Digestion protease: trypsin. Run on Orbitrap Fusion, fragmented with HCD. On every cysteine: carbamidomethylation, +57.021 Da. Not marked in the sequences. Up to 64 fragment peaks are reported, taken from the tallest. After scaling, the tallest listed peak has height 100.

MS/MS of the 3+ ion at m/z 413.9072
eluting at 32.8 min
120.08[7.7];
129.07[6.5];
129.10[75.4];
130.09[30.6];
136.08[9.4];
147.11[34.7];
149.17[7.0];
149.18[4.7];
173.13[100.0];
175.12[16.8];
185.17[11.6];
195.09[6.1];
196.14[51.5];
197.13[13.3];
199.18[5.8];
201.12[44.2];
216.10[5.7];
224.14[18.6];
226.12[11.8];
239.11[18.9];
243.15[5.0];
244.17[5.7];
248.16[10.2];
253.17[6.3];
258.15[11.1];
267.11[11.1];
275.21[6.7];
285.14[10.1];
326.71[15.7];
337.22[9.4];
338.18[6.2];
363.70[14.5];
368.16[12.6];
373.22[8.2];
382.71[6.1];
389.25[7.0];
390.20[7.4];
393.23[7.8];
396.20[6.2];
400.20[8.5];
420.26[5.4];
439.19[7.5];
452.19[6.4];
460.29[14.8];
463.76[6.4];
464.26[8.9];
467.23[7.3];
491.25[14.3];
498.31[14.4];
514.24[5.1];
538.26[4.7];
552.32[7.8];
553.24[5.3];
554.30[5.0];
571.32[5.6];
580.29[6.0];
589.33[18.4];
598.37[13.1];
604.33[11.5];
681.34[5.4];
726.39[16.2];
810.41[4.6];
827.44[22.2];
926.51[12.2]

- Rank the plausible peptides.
  - ISIVTHEANKK - 0.99

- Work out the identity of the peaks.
  y1-H2O at 129.10, y1-NH3 at 130.09, y1 at 147.11, a2 at 173.13, b2 at 201.12, y2 at 275.21, int VTH at 338.18, y6 2+ at 363.70, int THE at 368.16, y3 at 389.25, int THEA at 439.19, int HEAN at 452.19, y4 at 460.29, y8 2+ at 463.76, int VTHE at 467.23, y5-H2O at 571.32, y5 at 589.33, y6 at 726.39, y7-NH3 at 810.41, y7 at 827.44, y8 at 926.51

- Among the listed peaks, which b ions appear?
  b2.

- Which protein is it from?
  Methyltransferase domain protein (HMPREF0397_0624, D5RBN9), residues 302 to 312.